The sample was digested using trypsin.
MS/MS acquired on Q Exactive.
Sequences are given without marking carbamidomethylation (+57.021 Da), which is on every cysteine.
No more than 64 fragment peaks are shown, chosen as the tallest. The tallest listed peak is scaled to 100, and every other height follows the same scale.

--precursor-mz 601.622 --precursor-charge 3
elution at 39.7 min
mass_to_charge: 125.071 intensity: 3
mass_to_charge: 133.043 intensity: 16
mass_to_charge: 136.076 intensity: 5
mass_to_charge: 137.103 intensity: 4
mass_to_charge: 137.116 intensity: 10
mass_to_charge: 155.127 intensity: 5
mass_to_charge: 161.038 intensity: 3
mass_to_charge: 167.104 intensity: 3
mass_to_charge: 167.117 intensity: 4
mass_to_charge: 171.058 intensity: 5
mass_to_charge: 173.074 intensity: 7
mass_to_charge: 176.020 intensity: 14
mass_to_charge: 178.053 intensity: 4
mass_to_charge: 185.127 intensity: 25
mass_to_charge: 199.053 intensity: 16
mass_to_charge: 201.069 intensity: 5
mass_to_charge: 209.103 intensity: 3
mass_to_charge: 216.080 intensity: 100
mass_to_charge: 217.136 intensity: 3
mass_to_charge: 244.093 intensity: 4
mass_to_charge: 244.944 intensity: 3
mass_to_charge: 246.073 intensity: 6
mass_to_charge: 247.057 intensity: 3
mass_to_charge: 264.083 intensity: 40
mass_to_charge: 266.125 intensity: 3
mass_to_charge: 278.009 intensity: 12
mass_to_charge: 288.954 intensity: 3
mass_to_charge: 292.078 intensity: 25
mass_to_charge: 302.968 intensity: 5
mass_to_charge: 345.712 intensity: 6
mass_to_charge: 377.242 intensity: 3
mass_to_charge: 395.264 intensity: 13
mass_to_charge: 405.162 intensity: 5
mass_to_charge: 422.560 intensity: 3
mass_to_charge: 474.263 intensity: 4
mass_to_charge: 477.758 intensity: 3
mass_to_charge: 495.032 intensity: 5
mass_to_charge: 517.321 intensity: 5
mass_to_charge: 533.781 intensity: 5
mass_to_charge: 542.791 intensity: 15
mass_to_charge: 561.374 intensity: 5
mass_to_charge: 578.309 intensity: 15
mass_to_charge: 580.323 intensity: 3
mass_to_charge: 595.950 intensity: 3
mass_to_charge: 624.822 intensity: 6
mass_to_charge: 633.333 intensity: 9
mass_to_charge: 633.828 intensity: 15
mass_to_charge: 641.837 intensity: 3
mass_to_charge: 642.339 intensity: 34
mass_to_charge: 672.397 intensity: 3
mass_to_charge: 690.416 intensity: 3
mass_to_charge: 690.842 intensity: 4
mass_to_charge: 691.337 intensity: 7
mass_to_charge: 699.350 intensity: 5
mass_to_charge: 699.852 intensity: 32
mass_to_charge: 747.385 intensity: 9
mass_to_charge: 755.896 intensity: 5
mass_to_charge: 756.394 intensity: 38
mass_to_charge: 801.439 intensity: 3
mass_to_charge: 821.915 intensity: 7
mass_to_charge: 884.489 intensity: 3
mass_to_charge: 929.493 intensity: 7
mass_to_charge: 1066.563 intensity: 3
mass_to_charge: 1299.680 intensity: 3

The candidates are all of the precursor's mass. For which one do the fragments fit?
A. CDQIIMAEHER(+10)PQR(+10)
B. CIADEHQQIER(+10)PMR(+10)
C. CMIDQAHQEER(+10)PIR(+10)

C, which is CMIDQAHQEER(+10)PIR(+10). b and y ions that find a matching peak: 2 for A, 2 for B and 14 for C.

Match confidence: 99%
Ions assigned: 133.043 a1 | 167.117 y1-H2O | 185.127 y1 | 209.103 internal AH | 244.093 internal DQ | 264.083 a2 | 266.125 internal HQ | 292.078 b2 | 345.712 y5++ | 395.264 y3 | 405.162 b3 | 474.263 y7++ | 533.781 y8-H2O++ | 542.791 y8++ | 561.374 y4 | 578.309 y9++ | 595.950 precursor-NH3+++ | 633.333 y10-H2O++ | 633.828 y10-NH3++ | 642.339 y10++ | 690.416 y5 | 690.842 y11-H2O++ | 691.337 y11-NH3++ | 699.852 y11++ | 747.385 y12-H2O++ | 756.394 y12++ | 821.915 y13++ | 1066.563 y8-H2O